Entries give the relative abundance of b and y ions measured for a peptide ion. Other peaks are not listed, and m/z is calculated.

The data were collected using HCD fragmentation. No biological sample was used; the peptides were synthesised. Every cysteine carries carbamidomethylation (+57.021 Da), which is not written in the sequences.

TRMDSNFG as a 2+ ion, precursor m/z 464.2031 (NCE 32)
	705.298 : 999 b6
	504.223 : 280 b4
	591.255 : 170 b5
	223.108 : 150 y2
	258.156 : 70 b2
	389.197 : 30 b3
	426.687 : 30 b7 2+
	252.615 : 10 b4 2+
	296.131 : 10 b5 2+

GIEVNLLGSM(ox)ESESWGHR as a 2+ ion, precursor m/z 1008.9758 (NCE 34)
	1278.517 : 999 y11
	300.155 : 901 b3
	171.113 : 783 b2
	175.119 : 607 y1
	642.311 : 568 y5
	858.385 : 450 y7
	1391.601 : 450 y12
	626.351 : 392 b6
	369.199 : 372 y3
	987.428 : 333 y8
	555.279 : 255 y4
	513.267 : 215 b5
	771.353 : 196 y6
	399.224 : 176 b4
	312.178 : 157 y2
	1221.495 : 157 y10
	1134.463 : 118 y9
	1504.685 : 118 y13
	639.762 : 78 y11 2+

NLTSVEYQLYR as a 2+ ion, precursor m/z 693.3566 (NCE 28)
	1158.579 : 999 y9
	1057.531 : 709 y8
	871.431 : 569 y6
	228.134 : 480 b2
	742.388 : 320 y5
	970.499 : 290 y7
	329.182 : 160 b3
	579.325 : 120 y4
	338.182 : 110 y2
	175.119 : 90 y1
	451.266 : 90 y3
	579.793 : 20 y9 2+
	644.325 : 20 b6
	416.214 : 10 b4
	485.753 : 10 y7 2+
	515.282 : 10 b5

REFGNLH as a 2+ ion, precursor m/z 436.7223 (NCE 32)
	156.077 : 999 y1
	604.284 : 559 b5
	717.368 : 200 b6
	490.241 : 90 b4
	269.161 : 50 y2
	286.151 : 30 b2
	433.219 : 30 b3

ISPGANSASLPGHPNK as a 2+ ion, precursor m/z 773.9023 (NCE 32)
	673.844 : 999 y14 2+
	649.342 : 490 y6
	358.208 : 390 y3
	1007.527 : 180 y10
	1121.570 : 170 y11
	849.458 : 160 y8
	920.495 : 80 y9
	717.360 : 70 y15 2+
	1346.681 : 70 y14
	1249.628 : 60 y13
	698.347 : 50 b8
	147.113 : 40 y1
	261.156 : 40 y2
	762.426 : 40 y7
	201.123 : 20 b2

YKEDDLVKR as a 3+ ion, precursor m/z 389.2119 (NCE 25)
	501.783 : 999 y8 2+
	437.735 : 879 y7 2+
	402.282 : 300 y3
	258.187 : 270 y4 2+
	303.214 : 270 y2
	315.700 : 190 y5 2+
	651.262 : 170 b5
	175.119 : 140 y1
	373.214 : 110 y6 2+
	292.166 : 80 b2
	515.366 : 70 y4
	745.420 : 70 y6
	764.346 : 70 b6
	874.463 : 70 y7
	536.235 : 60 b4
	630.393 : 60 y5
	201.645 : 40 y3 2+
	326.135 : 40 b5 2+
	421.208 : 20 b3
	211.108 : 10 b3 2+

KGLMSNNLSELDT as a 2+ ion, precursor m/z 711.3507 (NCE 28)
	1074.525 : 999 b10
	120.066 : 941 y1
	858.450 : 615 b8
	745.366 : 538 b7
	235.092 : 480 y2
	1187.609 : 384 b11
	945.482 : 269 b9
	430.248 : 192 b4
	373.187 : 154 b7 2+
	429.729 : 154 b8 2+
	473.245 : 154 b9 2+
	299.208 : 134 b3
	517.280 : 115 b5
	348.177 : 96 y3
	537.766 : 96 b10 2+

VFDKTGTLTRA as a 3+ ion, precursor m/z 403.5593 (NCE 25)
	555.301 : 999 y10 2+
	481.767 : 460 y9 2+
	424.253 : 240 y8 2+
	719.405 : 240 y7
	482.261 : 210 b9 2+
	618.357 : 180 y6
	347.204 : 90 y3
	460.288 : 80 y4
	247.144 : 50 b2
	561.336 : 40 y5
	847.500 : 20 y8

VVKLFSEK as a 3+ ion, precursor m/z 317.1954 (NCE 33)
	363.187 : 999 y3
	147.113 : 869 y1
	623.340 : 829 y5
	510.256 : 679 y4
	276.155 : 260 y2
	751.435 : 250 y6
	376.221 : 90 y6 2+

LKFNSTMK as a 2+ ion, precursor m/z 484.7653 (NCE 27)
	727.344 : 999 y6
	428.223 : 460 y7 2+
	242.186 : 180 b2
	580.276 : 100 y5
	855.439 : 90 y7
	147.113 : 70 y1
	389.255 : 40 b3
	466.233 : 40 y4
	278.153 : 30 y2
	379.201 : 20 y3
	822.418 : 20 b7
	691.377 : 10 b6

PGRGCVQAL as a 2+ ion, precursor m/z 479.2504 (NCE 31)
	378.185 : 999 b7 2+
	755.362 : 639 b7
	627.303 : 589 b6
	132.102 : 400 y1
	203.139 : 310 y2
	528.235 : 270 b5
	826.399 : 210 b8
	314.155 : 180 b6 2+
	264.621 : 150 b5 2+
	413.703 : 100 b8 2+
	860.441 : 50 y8

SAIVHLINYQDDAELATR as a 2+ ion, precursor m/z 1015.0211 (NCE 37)
	660.367 : 999 y6
	272.160 : 959 b3
	1408.670 : 959 y12
	508.288 : 839 b5
	1295.586 : 749 y11
	1521.754 : 629 y13
	175.119 : 619 y1
	775.394 : 569 y7
	621.372 : 490 b6
	460.288 : 370 y4
	1658.813 : 330 y14
	1181.543 : 280 y10
	371.229 : 260 b4
	1018.480 : 240 y9
	890.421 : 210 y8
	347.204 : 180 y3
	159.076 : 150 b2
	829.910 : 110 y14 2+
	589.330 : 90 y5
	1757.882 : 90 y15

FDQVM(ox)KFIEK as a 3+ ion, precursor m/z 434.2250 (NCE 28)
	147.113 : 999 y1
	577.300 : 839 y9 2+
	536.308 : 360 y4
	519.786 : 270 y8 2+
	455.757 : 230 y7 2+
	263.103 : 220 b2
	276.155 : 200 y2
	664.403 : 190 y5
	389.239 : 180 y3
	811.438 : 170 y6
	406.223 : 140 y6 2+
	910.507 : 140 y7
	391.161 : 100 b3